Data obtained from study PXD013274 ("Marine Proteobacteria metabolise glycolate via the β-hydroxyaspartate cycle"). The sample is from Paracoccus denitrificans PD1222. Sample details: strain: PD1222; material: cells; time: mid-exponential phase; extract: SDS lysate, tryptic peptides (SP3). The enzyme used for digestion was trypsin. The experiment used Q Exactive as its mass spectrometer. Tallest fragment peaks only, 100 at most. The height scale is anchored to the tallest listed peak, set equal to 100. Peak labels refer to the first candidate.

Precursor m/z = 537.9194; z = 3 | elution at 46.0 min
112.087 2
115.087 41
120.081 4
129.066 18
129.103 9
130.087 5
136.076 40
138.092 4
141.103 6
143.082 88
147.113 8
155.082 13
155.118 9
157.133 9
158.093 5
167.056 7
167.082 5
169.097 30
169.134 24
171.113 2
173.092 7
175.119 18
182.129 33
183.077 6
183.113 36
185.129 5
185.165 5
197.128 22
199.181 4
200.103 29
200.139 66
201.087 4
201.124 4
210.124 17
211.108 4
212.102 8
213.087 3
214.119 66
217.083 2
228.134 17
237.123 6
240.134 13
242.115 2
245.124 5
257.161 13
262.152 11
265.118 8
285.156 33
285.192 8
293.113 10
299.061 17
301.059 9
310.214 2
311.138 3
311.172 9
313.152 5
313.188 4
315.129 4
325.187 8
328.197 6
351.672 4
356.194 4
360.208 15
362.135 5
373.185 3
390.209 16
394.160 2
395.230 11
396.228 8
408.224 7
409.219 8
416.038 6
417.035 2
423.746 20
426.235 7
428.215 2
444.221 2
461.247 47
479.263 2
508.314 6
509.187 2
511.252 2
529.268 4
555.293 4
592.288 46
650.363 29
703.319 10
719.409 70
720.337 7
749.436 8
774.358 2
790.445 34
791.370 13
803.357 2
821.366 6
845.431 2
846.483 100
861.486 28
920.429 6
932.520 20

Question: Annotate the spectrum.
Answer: 112.087 [imm R-NH3], 129.066 [b2], 136.076 [imm Y], 158.093 [y1-NH3], 175.119 [y1], 200.103 [b3], 245.124 [y2-NH3], 262.152 [y2], 285.192 [a4], 313.188 [b4], 351.672 [y6-H2O++], 373.185 [y3-NH3], 390.209 [y3], 394.160 [internal TYE], 428.215 [b5], 444.221 [y4-NH3], 461.247 [y4], 509.187 [internal DTYE], 511.252 [b6-H2O], 529.268 [b6], 592.288 [y5], 703.319 [y6-NH3], 774.358 [y7-NH3], 803.357 [b8-H2O], 821.366 [b8], 920.429 [y8]

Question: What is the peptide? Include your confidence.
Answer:
- AGAIDTYEAQMAQSR (near certain)

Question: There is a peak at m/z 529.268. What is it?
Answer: That's b6 at m/z 529.268, in other words the first 6 residues (AGAIDT), charge 1+.

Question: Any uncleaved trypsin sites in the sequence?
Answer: None.

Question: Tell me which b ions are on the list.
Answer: b2, b3, b4, b5, b6 and b8.

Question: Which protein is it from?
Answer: 3-isopropylmalate dehydratase small subunit (leuD, A1B515), residues 184 to 198.